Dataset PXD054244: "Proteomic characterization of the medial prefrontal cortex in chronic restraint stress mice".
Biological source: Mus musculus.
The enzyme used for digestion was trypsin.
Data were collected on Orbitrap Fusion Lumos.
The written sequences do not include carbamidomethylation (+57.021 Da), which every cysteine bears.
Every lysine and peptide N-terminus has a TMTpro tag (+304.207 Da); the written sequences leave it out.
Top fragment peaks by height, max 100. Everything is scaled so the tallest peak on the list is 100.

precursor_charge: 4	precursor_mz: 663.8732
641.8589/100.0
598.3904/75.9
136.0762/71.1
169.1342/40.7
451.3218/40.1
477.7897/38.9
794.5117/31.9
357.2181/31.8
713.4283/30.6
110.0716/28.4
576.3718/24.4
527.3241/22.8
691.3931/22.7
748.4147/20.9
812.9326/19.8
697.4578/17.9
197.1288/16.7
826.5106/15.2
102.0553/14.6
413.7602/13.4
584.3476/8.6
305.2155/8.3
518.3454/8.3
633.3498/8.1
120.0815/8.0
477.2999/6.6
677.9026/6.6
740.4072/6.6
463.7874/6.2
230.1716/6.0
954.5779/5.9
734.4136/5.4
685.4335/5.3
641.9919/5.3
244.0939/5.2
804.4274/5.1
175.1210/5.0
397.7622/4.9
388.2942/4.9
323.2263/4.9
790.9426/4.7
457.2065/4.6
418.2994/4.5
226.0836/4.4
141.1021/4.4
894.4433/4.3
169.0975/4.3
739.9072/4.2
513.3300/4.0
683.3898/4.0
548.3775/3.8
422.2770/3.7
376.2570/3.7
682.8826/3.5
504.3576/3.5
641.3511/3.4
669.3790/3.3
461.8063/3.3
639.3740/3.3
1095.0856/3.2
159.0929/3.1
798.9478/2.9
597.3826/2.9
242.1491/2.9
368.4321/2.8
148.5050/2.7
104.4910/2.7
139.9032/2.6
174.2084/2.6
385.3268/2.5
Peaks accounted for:
* 102.0553 = E immonium
* 110.0716 = H immonium
* 120.0815 = F immonium
* 136.0762 = Y immonium
* 141.1021 = internal AP-28
* 169.0975 = internal AP
* 169.1342 = internal PV-28
* 197.1288 = internal PV
* 226.0836 = internal NE-18
* 242.1491 = internal IQ
* 244.0939 = internal NE
* 305.2155 = cleaved tag
* 357.2181 = b4^2+
* 376.2570 = b1
* 397.7622 = y4^2+
* 413.7602 = b5^2+
* 451.3218 = y1
* 457.2065 = internal QVND
* 477.2999 = b2
* 477.7897 = b6^2+
* 527.3241 = b7^2+
* 548.3775 = a3
* 576.3718 = b3
* 584.3476 = b8^2+
* 598.3904 = y2
* 633.3498 = b9-17^2+
* 641.8589 = b9^2+
* 682.8826 = b10-17^2+
* 683.3898 = b10-17^2+ isotope
* 685.4335 = a4
* 691.3931 = b10^2+
* 697.4578 = y3
* 713.4283 = b4
* 739.9072 = b11-17^2+
* 740.4072 = b11-17^2+ isotope
* 748.4147 = b11^2+
* 794.5117 = y4
* 804.4274 = b12-17^2+
* 812.9326 = b12^2+
* 826.5106 = b5
* 954.5779 = b6
Best hit: ATVHIQVNDVNEYAPVFK
Est. probability: 0.99
Calculated monoisotopic mass: 2651.4568 Da; Precursor mass error: +2.6 ppm; Matched intensity: 87%; Backbone bonds with an ion: 16 of 17; Protein: Calsyntenin-1 (Clstn1, Q9EPL2); Location: 148-165; Species: Mus musculus; Order taken from the database: Y13-A14